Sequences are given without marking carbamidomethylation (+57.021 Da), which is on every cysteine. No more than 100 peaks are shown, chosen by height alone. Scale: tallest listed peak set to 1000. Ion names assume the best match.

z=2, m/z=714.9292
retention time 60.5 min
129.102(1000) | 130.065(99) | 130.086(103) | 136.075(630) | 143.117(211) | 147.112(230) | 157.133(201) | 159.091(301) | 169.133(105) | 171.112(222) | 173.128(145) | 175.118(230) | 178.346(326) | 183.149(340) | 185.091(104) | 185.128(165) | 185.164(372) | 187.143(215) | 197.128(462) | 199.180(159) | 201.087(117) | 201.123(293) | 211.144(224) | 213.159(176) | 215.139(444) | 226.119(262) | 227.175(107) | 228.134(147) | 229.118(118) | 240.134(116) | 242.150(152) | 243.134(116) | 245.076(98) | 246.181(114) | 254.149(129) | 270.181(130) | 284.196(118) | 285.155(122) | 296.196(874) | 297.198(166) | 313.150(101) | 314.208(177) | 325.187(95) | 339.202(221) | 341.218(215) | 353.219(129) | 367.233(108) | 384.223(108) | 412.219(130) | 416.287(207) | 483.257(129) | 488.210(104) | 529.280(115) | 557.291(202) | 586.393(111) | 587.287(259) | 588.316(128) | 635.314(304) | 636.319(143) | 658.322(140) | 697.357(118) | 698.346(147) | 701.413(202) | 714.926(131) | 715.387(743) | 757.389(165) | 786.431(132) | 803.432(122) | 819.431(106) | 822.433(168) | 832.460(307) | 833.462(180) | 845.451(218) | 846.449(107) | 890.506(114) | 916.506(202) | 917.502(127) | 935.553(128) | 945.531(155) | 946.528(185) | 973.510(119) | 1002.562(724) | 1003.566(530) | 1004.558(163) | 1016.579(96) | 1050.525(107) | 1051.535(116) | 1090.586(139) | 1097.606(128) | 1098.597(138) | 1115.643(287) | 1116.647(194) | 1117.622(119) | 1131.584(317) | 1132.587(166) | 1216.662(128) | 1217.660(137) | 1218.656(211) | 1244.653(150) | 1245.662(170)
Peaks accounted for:
147.11 → y1 +K
246.18 → y2 +V
416.29 → y4 +AV
586.39 → y6 +AV
701.41 → y7 +D
832.46 → y8 +M
945.53 → y9 +L
1002.56 → y10 +G
1115.64 → y11 +I
215.14 → b2 +LT
314.21 → b3 +V
129.10 → y1-18
130.09 → y1-17
197.13 → b2-18
296.20 → b3-18
187.14 → a2
714.93 → precursor(2+)
242.15 → int(AVA)
270.18 → int(VIG)
284.20 → int(IGL)
341.22 → int(AVAV)
297.20 → b3-18 M+1
833.46 → y8 M+1
946.53 → y9 M+1
1003.57 → y10 M+1
1116.65 → y11 M+1
Shortlist:
- LTVIGLMDAVAVVK [0.99]
Modified residues: none
Formula: C65H117N15O18S
Calculated mass: 1427.8422 Da
Precursor error: +1.2 ppm
Matched intensity: 37%
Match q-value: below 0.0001
Stretches of unproven order: L1-T2, A9-V10, A11-V12

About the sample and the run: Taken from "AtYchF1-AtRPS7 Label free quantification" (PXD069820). This one is from Arabidopsis thaliana. Recorded for this sample: material: whole seedlings; time: 11 days old. Peptides were produced with trypsin as the protease. The instrument in this experiment was Orbitrap Fusion Lumos; ions were fragmented by HCD.